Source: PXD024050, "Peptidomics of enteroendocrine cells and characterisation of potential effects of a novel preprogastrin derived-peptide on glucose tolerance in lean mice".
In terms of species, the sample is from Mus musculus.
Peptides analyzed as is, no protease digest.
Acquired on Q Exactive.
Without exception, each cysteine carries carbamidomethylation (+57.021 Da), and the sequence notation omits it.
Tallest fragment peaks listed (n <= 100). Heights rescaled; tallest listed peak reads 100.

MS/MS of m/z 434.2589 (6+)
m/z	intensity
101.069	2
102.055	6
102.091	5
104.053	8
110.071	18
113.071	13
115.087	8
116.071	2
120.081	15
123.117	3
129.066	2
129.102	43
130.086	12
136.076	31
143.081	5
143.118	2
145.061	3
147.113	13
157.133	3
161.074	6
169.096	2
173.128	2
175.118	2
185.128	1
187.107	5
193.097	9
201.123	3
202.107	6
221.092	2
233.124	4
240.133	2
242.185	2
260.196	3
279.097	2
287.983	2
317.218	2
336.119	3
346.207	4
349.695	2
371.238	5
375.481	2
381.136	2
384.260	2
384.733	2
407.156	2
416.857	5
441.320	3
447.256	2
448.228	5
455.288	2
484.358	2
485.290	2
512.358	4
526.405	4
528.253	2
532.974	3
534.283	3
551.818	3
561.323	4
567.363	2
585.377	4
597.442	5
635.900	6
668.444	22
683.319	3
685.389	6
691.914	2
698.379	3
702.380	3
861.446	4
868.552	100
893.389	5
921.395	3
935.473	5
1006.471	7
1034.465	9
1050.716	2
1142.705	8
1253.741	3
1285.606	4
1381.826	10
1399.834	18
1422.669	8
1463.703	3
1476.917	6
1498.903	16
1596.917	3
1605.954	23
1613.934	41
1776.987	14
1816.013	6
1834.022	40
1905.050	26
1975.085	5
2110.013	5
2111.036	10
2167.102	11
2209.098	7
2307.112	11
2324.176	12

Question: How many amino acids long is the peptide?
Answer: 24 residues in total.

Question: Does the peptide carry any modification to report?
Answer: Nope.

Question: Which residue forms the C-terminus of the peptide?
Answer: Lysine, written K.

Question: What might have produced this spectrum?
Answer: LKKALAAAGYDVEKNNSRIKLGLK
Confidence: 99%
Could also be: n/a

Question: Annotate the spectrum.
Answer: {"y1": 147.113, "y2": 260.196, "y3": 317.218, "y10": 1142.705, "y11(2+)": 635.900, "y12": 1399.834, "y13": 1498.903, "y14": 1613.934, "y15": 1776.987, "y16": 1834.022, "y17": 1905.050, "b2": 242.185, "b4": 441.320, "b8(2+)": 384.260, "b11(2+)": 551.818, "y1-18": 129.102, "y1-17": 130.086, "y12-18": 1381.826, "y12-17(2+)": 691.914, "y14-17": 1596.917, "y16-18": 1816.013, "int(GYD)": 336.119, "int(AGYD)": 407.156, "imm. E": 102.055, "imm. Y": 136.076}

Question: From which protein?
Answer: Histone H1.2 (H1-2, P15864), residues 62 to 85; number of other genes with the same peptide: 2.

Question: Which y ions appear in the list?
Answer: y1, y2, y3, y10, y11, y12, y13, y14, y15, y16 and y17.